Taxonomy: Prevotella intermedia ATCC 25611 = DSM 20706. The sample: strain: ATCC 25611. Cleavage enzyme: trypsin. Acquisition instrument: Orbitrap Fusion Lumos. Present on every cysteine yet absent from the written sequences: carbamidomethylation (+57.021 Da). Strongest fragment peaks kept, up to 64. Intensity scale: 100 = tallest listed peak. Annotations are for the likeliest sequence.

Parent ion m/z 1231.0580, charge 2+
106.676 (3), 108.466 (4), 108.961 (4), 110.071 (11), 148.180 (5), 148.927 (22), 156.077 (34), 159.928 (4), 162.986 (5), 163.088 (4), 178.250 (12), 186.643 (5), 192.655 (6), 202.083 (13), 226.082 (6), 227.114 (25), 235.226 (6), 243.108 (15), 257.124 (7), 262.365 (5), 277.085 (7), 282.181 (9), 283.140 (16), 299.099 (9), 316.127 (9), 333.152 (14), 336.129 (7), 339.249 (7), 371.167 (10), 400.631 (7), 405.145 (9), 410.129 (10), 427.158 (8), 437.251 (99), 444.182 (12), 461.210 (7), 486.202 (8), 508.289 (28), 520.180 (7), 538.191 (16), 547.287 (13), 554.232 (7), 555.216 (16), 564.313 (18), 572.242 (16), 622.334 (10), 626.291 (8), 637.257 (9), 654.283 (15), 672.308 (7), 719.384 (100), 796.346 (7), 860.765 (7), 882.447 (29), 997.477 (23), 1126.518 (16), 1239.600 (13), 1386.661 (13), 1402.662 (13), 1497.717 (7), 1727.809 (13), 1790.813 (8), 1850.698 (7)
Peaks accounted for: 156.077: y1; 227.114: y2; 437.251: y4; 508.289: y5; 622.334: y6; 719.384: y7; 882.447: y8; 997.477: y9; 1126.518: y10; 1239.600: y11; 1386.661: y12; 1790.813: y15; 202.083: b2; 316.127: b3; 444.182: b4; 572.242: b5; 299.099: b3-NH3; 427.158: b4-NH3; 554.232: b5-H2O; 555.216: b5-NH3; 654.283: b6-NH3; 243.108: internal-NQ; 257.124: internal-QQ; 277.085: internal-M[Oxidation]E; 282.181: internal-APL; 283.140: internal-PNA; 371.167: internal-NQQ; 405.145: internal-M[Oxidation]EQ; 564.313: internal-PNAPLA; 110.071: imm(H)
Peptide matches:
1. SNNQQVM[Oxidation]EQFLEDYPNAPLAH 0.99
Modifications: oxidation on M7
Mass error: -0.1 ppm
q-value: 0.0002
Specificity: one end was not made by the enzyme